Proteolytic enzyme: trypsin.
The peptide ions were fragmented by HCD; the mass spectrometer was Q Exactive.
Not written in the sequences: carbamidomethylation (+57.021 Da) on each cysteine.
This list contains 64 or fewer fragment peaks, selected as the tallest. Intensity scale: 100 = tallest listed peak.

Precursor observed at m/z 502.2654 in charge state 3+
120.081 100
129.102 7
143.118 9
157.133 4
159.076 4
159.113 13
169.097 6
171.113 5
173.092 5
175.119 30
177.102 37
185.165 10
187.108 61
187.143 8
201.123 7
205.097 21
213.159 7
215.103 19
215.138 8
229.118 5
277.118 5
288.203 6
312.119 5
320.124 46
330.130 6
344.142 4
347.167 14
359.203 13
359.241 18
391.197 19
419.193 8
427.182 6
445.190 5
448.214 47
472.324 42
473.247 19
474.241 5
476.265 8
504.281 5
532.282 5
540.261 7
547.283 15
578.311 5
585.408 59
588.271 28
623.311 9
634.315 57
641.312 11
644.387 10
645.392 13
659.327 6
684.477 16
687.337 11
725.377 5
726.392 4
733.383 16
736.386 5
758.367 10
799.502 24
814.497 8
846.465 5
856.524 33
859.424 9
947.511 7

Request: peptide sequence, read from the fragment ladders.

The neutral mass calculated from the precursor m/z 502.2654 and charge 3+ is 1503.774 Da.

The y-ion series, read from the C-terminus, with a start of 19.018 (water plus a proton):
y1 175.119: +156.101 = R
y3 347.167: +172.048 = possibly D + G
y4 448.214: +101.047 = T
y5 547.283: +99.069 = V
y6 634.315: +87.032 = S
y7 733.383: +99.068 = V
y8 846.465: +113.082 = L/I
y9 947.511: +101.046 = T
From the end of the y ladder to the whole peptide (MH+): 557.27 = an unresolved gap

Reading the b ions from the N-terminus, with a proton (1.007) as the start:
b2 215.103: +214.096 = possibly D + V
b3 344.142: +129.039 = E
b4 445.190: +101.048 = T
b6 659.327: +214.137 = possibly L/I + T

Across the two ladders, b 445.190 to the complement of y 947.511: 113.09 = L/I

Sequence with mass gaps: (214.096 Da)ETLTLVSVT(172.048 Da)R. L = Leu or Ile.

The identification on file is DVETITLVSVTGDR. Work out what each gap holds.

214.096 Da is DV, whose residues add up to 214.095.
172.048 Da is GD, whose residues add up to 172.048.
Its calculated mass is 1503.778 Da, and the precursor gives 1503.774.

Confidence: very strong, 99%
Assigned peaks: 175.119: y1, 347.167: y3, 448.214: y4, 547.283: y5, 634.315: y6, 733.383: y7, 846.465: y8, 947.511: y9, 215.103: b2, 344.142: b3, 445.190: b4, 659.327: b6, 427.182: b4-H2O, 540.261: b5-H2O, 641.312: b6-H2O, 187.108: a2
Likely co-fragmented peptide: GFDDVLTAVDNPSR [z=3] - 205.097: b2, 320.124: b3, 359.203: y3, 473.247: y4, 588.271: y5, 687.337: y6, 859.424: y8